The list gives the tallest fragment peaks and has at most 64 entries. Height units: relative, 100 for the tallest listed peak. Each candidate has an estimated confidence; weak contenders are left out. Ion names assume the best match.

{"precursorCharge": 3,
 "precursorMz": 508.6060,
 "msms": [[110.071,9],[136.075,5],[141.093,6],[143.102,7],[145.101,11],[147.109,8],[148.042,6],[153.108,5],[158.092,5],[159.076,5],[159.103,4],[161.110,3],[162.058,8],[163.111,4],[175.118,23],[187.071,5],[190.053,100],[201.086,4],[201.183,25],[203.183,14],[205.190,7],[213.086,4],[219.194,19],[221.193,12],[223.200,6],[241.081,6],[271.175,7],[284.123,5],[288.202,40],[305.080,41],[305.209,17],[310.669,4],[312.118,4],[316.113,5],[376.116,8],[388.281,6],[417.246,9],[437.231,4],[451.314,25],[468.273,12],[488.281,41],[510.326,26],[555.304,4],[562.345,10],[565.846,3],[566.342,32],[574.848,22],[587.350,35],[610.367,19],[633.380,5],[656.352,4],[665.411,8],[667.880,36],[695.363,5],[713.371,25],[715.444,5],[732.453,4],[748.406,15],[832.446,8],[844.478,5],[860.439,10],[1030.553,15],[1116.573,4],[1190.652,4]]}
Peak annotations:
ion	m/z
y1-NH3	158.092
internal DA-CO	159.076
a1	162.058
y1	175.118
internal DA	187.071
b1	190.053
internal AE	201.086
b2-CH4SO	241.081
y2-NH3	271.175
y2	288.202
b2	305.080
cleaved tag	305.209
b3-CH4SO	312.118
internal DAE	316.113
b3	376.116
y3	417.246
y4	488.281
y6++	510.326
internal EK[iTRAQ8plex]	562.345
y7-H2O++	565.846
y7++	574.848
y5	587.350
y8++	610.367
y9++	667.880
internal AEK[iTRAQ8plex]V	732.453
Matches: {"[Acetyl]-M[Oxidation]DAEK[iTRAQ8plex]VAELR": "99%"}
Mods: acetylation on the N-terminus, oxidation on M1 and an iTRAQ 8-plex tag on K5; Formula: C57[13C]7H110N17[15N]O22S; Theoretical neutral mass: 1522.7968 Da; Bond coverage: 9 of 9; Protein: 40S ribosomal protein S15 (PTTT1_LOCUS54306, A0A8J9TPD4); Location: 1-10; Species: Phaeodactylum tricornutum; Observed mass: 1522.796 Da; Residues the ladder does not order: none

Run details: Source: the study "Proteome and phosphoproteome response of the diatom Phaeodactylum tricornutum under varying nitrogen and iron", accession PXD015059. The sample was taken from Phaeodactylum tricornutum. Sample details: material: cells. The protease here was trypsin. The data come from LTQ Orbitrap Velos.